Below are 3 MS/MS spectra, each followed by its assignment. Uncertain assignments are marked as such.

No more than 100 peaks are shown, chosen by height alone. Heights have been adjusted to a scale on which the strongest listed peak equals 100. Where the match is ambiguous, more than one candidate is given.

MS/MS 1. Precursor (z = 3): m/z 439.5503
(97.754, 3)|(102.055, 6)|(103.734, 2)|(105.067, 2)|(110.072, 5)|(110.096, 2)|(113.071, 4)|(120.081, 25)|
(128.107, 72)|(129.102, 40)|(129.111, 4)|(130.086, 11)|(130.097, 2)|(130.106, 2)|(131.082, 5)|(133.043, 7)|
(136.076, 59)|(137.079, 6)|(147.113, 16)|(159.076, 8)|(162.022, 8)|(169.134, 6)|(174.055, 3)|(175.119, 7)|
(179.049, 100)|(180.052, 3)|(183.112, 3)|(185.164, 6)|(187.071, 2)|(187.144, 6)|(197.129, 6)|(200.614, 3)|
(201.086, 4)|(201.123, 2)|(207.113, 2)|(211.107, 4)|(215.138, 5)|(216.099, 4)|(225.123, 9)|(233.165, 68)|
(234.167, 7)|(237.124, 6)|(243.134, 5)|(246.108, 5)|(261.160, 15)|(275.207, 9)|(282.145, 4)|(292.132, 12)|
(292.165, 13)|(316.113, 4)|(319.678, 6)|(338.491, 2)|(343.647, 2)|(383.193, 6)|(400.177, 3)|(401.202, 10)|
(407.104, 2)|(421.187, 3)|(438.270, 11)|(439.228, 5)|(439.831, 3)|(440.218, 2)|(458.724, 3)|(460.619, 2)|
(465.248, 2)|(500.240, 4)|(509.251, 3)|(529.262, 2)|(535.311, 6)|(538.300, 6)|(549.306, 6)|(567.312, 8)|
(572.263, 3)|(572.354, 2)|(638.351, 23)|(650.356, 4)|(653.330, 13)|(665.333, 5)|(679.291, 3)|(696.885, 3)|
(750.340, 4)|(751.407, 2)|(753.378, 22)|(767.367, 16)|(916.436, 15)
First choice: [+42.0106]-LSGTYDAEYKK [85%]
Calculated monoisotopic mass: 1315.6296 Da
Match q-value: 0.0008
Neutral mass: 1315.629 Da
Fragment annotation: 147.11 = y1, 275.21 = y2, 567.31 = y4, 638.35 = y5, 319.68 = y5(2+), 753.38 = y6, 916.44 = y7, 458.72 = y7(2+), 509.25 = y8(2+), 243.13 = b2, 401.20 = b4, 679.29 = b6, 750.34 = b7, 129.10 = y1-H2O, 130.09 = y1-NH3, 549.31 = y4-H2O, 500.24 = y8-H2O(2+), 572.26 = y10-H2O(2+), 225.12 = b2-H2O, 282.15 = b3-H2O, 383.19 = b4-H2O, 128.11 = a1, 215.14 = a2, 246.11 = internal-SGT, 316.11 = internal-DAE, 102.06 = Imm-E, 136.08 = Imm-Y, 129.11 = a1 13C, 137.08 = Imm-Y 13C

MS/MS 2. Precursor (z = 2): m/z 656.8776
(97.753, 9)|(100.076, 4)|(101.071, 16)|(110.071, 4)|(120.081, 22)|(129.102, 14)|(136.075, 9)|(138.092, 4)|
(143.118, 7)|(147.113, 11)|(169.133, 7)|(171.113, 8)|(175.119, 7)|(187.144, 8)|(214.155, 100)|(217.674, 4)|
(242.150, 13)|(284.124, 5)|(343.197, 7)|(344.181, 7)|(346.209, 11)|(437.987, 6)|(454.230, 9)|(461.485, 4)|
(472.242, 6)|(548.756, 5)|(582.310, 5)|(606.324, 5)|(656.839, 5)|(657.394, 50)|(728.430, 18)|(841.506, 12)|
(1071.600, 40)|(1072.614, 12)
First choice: [+57.0215]-AITEIAPTIAQK [65%]
Neutral mass: 1311.741 Da
Fragment annotation: 147.11 = y1, 346.21 = y3, 728.43 = y7, 841.51 = y8, 1071.60 = y10, 242.15 = b2, 343.20 = b3, 472.24 = b4, 129.10 = y1-H2O, 454.23 = b4-H2O, 101.07 = a1, 214.16 = a2, 344.18 = internal-ITE

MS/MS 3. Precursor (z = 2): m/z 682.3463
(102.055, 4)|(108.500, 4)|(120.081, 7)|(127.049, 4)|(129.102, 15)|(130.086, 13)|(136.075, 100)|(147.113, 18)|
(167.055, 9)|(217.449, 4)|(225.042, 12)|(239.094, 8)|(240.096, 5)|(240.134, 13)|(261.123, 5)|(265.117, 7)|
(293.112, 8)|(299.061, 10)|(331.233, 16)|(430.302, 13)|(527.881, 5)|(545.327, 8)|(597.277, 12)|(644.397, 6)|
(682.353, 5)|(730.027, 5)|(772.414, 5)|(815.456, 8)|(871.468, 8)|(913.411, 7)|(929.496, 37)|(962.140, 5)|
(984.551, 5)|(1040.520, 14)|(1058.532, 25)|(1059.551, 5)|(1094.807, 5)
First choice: AAYENGNVDVAIK [99%]
Calculated monoisotopic mass: 1362.6779 Da
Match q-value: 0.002
Neutral mass: 1362.678 Da
Fragment annotation: 147.11 = y1, 331.23 = y3, 430.30 = y4, 545.33 = y5, 644.40 = y6, 815.46 = y8, 929.50 = y9, 1058.53 = y10, 129.10 = y1-H2O, 130.09 = y1-NH3, 1040.52 = y10-H2O, 265.12 = internal-YE-CO, 293.11 = internal-YE, 102.06 = Imm-E, 136.08 = Imm-Y

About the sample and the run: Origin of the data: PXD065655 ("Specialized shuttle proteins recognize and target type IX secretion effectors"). Source organism: Flavobacterium johnsoniae. Enzymatic digestion was performed using trypsin. Measured on Q Exactive Plus. Fragments with a clear isotope pattern were recalculated as singly charged ions.